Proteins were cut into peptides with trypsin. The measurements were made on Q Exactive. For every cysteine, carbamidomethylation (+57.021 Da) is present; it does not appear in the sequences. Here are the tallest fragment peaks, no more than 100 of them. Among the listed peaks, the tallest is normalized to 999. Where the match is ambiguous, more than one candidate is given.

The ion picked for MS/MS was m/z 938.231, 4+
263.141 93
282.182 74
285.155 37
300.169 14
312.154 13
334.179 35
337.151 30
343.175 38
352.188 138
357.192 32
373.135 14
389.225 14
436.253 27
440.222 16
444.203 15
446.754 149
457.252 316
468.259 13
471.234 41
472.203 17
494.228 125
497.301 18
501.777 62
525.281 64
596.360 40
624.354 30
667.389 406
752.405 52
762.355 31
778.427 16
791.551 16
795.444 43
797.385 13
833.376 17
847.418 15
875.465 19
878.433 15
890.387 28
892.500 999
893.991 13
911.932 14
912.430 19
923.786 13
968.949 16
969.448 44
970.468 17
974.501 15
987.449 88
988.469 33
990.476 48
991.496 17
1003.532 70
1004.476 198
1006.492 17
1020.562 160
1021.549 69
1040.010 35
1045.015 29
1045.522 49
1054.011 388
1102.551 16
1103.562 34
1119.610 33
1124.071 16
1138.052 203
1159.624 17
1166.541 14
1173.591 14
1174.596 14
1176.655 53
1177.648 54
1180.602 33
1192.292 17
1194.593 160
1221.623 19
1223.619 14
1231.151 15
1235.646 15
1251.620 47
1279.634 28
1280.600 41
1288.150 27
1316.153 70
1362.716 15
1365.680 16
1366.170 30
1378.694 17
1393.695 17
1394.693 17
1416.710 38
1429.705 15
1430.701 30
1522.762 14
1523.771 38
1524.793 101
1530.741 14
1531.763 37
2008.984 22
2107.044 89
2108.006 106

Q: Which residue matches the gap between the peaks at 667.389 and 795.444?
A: That is a gap of 128.055, so it matches glutamine (Q) (residue mass 128.059).

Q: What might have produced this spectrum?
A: AGDEVLTEAGSHILHYEGGAVPALWGVQPQPLPGQR
How sure: very high
Competing matches: -

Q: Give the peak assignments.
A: y4 at 457.252 | y6 at 667.389 | y7 at 795.444 | y8 at 892.500 | y8(2+) at 446.754 | y9 at 1020.562 | y10 at 1119.610 | y11 at 1176.655 | y12 at 1362.716 | y23(2+) at 1235.646 | b4 at 373.135 | b5 at 472.203 | b13 at 1280.600 | b14 at 1393.695 | b15 at 1530.741 | b16(2+) at 847.418 | b17(2+) at 911.932 | b19(2+) at 968.949 | b20(2+) at 1004.476 | b21 at 2107.044 | b21(2+) at 1054.011 | b22(2+) at 1102.551 | b23(2+) at 1138.052 | b24(2+) at 1194.593 | b26(2+) at 1316.153 | b27(2+) at 1365.680 | b28(2+) at 1429.705 | y3-NH3 at 343.175 | y4-NH3 at 440.222 | y7-NH3 at 778.427 | y8-NH3 at 875.465 | y9-NH3 at 1003.532 | y11-NH3 at 1159.624 | y29-H2O(2+) at 1523.771 | b21-H2O(2+) at 1045.015 | internal PAL at 282.182 | internal GVQ at 285.155 | internal LW at 300.169 | internal LWG at 357.192 | internal PQPL at 436.253 | internal PALW at 468.259 | internal WGVQ at 471.234 | internal PALWG at 525.281 | internal PALWGV at 624.354 | b17(2+) 13C at 912.430 | b21-H2O(2+) 13C at 1045.522 | b14 13C at 1394.693